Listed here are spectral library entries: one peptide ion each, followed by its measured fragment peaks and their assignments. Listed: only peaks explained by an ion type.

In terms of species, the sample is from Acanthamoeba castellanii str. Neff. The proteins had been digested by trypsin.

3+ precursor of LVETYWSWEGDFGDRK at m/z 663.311
185.165  100 <a2>
1196.535  70 <y10>
213.160  63 <b2>
1382.612  45 <y11>
794.381  34 <y7>
1109.501  32 <y9>
159.092  28 <immonium W>
923.424  27 <y8>
136.076  27 <immonium Y>
622.331  22 <y5>
1545.668  19 <y12>
1757.744  18 <y14-H2O>
888.395  12 <y14^2+>
303.214  11 <y2>
129.103  11 <y1-H2O>
1646.712  11 <y13>
376.150  10 <ETY-H2O internal>
120.081  10 <immonium F>
213.088  6 <ET-H2O internal>
237.123  5 <TY-CO internal>
201.124  5 <VE-CO internal>
394.160  5 <ETY internal>
274.119  5 <WS internal>
102.056  5 <immonium E>
475.262  4 <y4>
350.150  4 <YW internal>
683.294  4 <y11-NH3^2+>
231.098  4 <ET internal>
322.157  4 <YW-CO internal>
265.119  4 <TY internal>
246.125  3 <WS-CO internal>
147.113  3 <y1>
229.119  3 <VE internal>
737.358  3 <y6>
937.916  2 <y15^2+>
1178.521  2 <y10-H2O>
Chance of being right: 99%

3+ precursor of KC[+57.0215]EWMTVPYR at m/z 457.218
435.236  100 <y3>
175.119  27 <y1>
635.352  25 <y5>
136.076  25 <immonium Y>
818.327  15 <b6-H2O>
104.053  14 <immonium M>
534.305  11 <y4>
836.346  10 <b6>
338.183  8 <y2>
735.294  7 <b5>
604.252  7 <b4>
102.056  4 <immonium E>
476.160  4 <C[+57.0215]EW internal>
289.133  4 <b2>
321.155  3 <y2-NH3>
417.223  2 <y3-H2O>
Chance of being right: 99%

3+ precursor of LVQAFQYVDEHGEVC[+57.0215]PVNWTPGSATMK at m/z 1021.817
691.345  100 <y7>
1288.638  55 <y12>
185.165  39 <a2>
792.392  38 <y8>
2377.067  34 <y21>
1092.515  34 <y10>
2652.182  33 <y23>
341.219  30 <b3>
1448.664  27 <y13>
2723.210  27 <y24>
2834.247  22 <y25-NH3>
101.072  21 <immonium Q>
978.473  20 <y9>
213.160  18 <b2>
412.256  16 <b4>
2213.987  15 <y20>
2851.256  14 <y25>
200.103  11 <QA internal>
1326.605  9 <y23^2+>
1362.120  9 <y24^2+>
2634.167  9 <y23-H2O>
347.172  9 <QAF internal>
1870.858  7 <y17>
2833.248  7 <y25-H2O>
1244.559  7 <y22-NH3^2+>
1058.472  6 <y19^2+ 13C>
311.171  6 <PVN internal>
379.202  6 <y3>
559.324  6 <b5>
169.134  6 <PV-CO internal>
228.134  6 <VQ internal>
673.333  6 <y7-H2O>
2705.195  6 <y24-H2O>
172.108  6 <QA-CO internal>
1733.793  6 <y16>
120.081  5 <immonium F>
1615.778  5 <b14>
1547.719  5 <y14>
594.293  4 <y6>
147.113  4 <y1>
129.102  4 <y1-H2O>
1180.518  4 <y21-NH3^2+>
1057.962  4 <y19^2+>
299.172  4 <VQA internal>
276.134  4 <FQ internal>
1075.499  4 <y10-NH3>
850.443  4 <b7>
1191.584  4 <y11>
159.092  3 <immonium W>
414.199  3 <PGSAT internal>
133.043  3 <immonium C(cam)>
155.081  3 <PG internal>
357.161  3 <VC[+57.0215]P internal>
278.153  3 <y2>
1450.649  3 <b26-NH3^2+>
1431.635  3 <y13-NH3>
197.128  3 <PV internal>
475.231  3 <QAFQ internal>
110.072  3 <immonium H>
598.296  3 <PVNWT internal>
960.459  3 <y9-H2O>
Chance of being right: 99%